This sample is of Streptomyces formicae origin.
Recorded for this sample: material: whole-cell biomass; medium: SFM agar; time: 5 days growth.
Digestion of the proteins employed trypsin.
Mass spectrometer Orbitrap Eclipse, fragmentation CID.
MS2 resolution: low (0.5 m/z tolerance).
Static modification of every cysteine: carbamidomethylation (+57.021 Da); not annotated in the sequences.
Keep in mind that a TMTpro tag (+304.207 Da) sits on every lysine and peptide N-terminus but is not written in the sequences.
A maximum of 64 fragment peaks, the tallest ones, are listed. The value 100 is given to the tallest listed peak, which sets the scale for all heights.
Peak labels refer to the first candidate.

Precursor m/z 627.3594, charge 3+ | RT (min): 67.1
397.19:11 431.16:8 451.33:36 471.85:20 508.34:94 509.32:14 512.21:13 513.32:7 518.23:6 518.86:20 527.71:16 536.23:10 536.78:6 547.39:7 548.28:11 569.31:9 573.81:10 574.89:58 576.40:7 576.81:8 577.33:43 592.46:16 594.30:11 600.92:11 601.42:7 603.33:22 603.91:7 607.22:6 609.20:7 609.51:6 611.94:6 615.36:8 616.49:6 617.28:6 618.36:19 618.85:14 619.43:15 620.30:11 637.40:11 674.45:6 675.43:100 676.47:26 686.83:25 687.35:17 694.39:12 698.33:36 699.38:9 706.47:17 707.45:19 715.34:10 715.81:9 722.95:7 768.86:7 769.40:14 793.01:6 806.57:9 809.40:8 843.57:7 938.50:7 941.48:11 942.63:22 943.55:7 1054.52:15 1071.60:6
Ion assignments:
451.33  y1
508.34  y2
637.40  y3
694.39  y4
809.40  y5
938.50  y6
603.33  y9^2
576.40  b3
675.43  b4
843.57  b6
942.63  b7
471.85  b7^2
1071.60  b8
536.23  b8^2
686.83  b11^2
715.34  b12^2
706.47  b12-18^2
548.28  a3
594.30  b9^2 or y9-18^2
509.32  y2 M+1
676.47  b4 M+1
943.55  b7 M+1
First choice: GTLVPAVEDGEGK - 0.99
PTMs: only the fixed ones
Theoretical neutral mass: 1879.0548 Da
Mass error: +0.8 ppm
Bonds covered: 9 of 12
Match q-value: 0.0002
Precursor neutral mass: 1879.056 Da
Residues the ladder does not order: G1-L3, P5-A6